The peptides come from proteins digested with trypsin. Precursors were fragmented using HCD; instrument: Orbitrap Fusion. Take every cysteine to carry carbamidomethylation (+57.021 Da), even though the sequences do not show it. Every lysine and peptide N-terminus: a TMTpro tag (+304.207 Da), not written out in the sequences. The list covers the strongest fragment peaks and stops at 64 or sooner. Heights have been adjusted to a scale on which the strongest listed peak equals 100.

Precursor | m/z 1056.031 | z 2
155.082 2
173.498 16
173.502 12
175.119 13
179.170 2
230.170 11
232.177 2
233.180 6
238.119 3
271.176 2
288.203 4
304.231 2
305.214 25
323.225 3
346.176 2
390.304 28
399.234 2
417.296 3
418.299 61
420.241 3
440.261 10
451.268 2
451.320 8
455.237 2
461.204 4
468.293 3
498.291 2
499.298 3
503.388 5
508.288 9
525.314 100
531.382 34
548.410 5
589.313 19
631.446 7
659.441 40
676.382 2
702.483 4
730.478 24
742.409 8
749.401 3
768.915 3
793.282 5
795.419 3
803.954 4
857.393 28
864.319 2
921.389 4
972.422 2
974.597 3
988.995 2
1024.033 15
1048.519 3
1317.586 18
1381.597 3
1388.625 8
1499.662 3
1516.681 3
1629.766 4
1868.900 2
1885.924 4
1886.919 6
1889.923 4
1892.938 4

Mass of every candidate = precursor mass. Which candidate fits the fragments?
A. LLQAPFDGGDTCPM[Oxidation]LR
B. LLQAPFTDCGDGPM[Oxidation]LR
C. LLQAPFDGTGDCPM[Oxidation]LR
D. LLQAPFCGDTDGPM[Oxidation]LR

LLQAPFTDCGDGPM[Oxidation]LR, labeled B.

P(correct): 0.99
Fragment matches:
175.119 → y1
271.176 → y2-NH3
288.203 → y2
305.214 → intact tag
346.176 → internal PFT
390.304 → a1
418.299 → b1
461.204 → y8++
468.293 → y4-CH4SO
503.388 → a2
525.314 → y5-CH4SO
531.382 → b2
589.313 → y5
631.446 → a3
659.441 → b3
702.483 → a4
730.478 → b4
857.393 → y8-CH4SO
921.389 → y8
972.422 → y9-CH4SO
974.597 → b6
1024.033 → p-CH4SO++
1317.586 → y12-CH4SO
1381.597 → y12
1388.625 → y13-CH4SO
1516.681 → y14-CH4SO
1629.766 → y15-CH4SO